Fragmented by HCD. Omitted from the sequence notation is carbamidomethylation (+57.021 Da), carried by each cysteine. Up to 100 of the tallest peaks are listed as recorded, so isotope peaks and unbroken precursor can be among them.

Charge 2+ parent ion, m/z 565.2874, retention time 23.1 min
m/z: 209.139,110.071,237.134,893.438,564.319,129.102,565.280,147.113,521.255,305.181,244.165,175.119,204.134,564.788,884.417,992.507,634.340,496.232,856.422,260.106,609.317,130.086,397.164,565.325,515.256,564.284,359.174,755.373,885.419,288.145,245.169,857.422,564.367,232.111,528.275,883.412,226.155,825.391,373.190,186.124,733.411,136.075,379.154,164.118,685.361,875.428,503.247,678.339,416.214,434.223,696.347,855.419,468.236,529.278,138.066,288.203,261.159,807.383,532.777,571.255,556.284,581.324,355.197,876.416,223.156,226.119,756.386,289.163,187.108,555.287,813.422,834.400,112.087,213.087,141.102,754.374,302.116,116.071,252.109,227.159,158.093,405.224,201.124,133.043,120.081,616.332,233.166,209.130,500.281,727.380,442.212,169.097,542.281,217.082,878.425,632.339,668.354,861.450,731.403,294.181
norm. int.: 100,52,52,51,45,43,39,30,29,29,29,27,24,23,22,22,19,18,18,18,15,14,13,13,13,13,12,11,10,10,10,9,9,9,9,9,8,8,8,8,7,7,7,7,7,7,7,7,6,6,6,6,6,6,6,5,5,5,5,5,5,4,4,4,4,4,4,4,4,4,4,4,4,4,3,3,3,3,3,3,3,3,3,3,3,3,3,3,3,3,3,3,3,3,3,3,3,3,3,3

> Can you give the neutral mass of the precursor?
1128.560 Da; that is (m/z − 1.00728) times 2.

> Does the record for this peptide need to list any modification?
No, there is none to report.

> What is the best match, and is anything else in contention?
HVCVISETGK [99%]

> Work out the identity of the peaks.
- Imm-H, 110.071
- y1-H2O, 129.102
- y1-NH3, 130.086
- Imm-C(cam), 133.043
- y1, 147.113
- y2-H2O, 186.124
- y2-NH3, 187.108
- int(IS), 201.124
- y2, 204.134
- a2, 209.139
- int(SE), 217.082
- int(VC-CO), 232.111
- b2, 237.134
- int(VC), 260.106
- y3, 305.181
- int(VCV), 359.174
- int(CVI), 373.190
- b3-H2O, 379.154
- b3, 397.164
- y4-H2O, 416.214
- y4, 434.223
- a4, 468.236
- b4, 496.232
- y5-H2O, 503.247
- y5, 521.255
- precursor-H2O++, 556.284
- a5, 581.324
- b5, 609.317
- y6-H2O, 616.332
- y6, 634.340
- a6, 668.354
- b6-H2O, 678.339
- b6, 696.347
- y7, 733.411
- b7-H2O, 807.383
- b7, 825.391
- y8-H2O, 875.428
- y8-NH3, 876.416
- y8, 893.438
- y9, 992.507